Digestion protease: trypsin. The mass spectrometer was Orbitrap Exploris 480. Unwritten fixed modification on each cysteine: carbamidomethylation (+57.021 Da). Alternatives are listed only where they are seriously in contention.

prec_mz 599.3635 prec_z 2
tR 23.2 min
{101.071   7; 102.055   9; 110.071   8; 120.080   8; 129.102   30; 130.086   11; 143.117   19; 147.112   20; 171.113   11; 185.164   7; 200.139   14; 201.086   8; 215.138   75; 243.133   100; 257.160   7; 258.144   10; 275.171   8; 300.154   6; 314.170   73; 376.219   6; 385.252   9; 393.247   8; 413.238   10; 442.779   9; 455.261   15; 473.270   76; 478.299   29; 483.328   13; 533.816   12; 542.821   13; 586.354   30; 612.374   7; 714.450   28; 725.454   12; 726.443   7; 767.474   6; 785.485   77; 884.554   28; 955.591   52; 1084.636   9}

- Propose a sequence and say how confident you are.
  LEAVAKLPTQK - secure, 99%

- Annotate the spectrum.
  101.071 = imm. Q; 102.055 = imm. E; 129.102 = y1-H2O; 130.086 = y1-NH3; 143.117 = internal AV-CO; 147.112 = y1; 171.113 = internal AV; 200.139 = internal AK; 201.086 = internal EA; 215.138 = a2; 243.133 = b2; 257.160 = y2-H2O; 258.144 = y2-NH3; 275.171 = y2; 300.154 = internal EAV; 314.170 = b3; 376.219 = y3; 393.247 = y7²⁺; 413.238 = b4; 442.779 = y8²⁺; 455.261 = y4-H2O; 473.270 = y4; 478.299 = y9²⁺; 533.816 = y10-H2O²⁺; 542.821 = y10²⁺; 586.354 = y5; 612.374 = b6; 714.450 = y6; 725.454 = b7; 767.474 = y7-H2O; 785.485 = y7; 884.554 = y8; 955.591 = y9; 1084.636 = y10

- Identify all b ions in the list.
  b2, b3, b4, b6 and b7.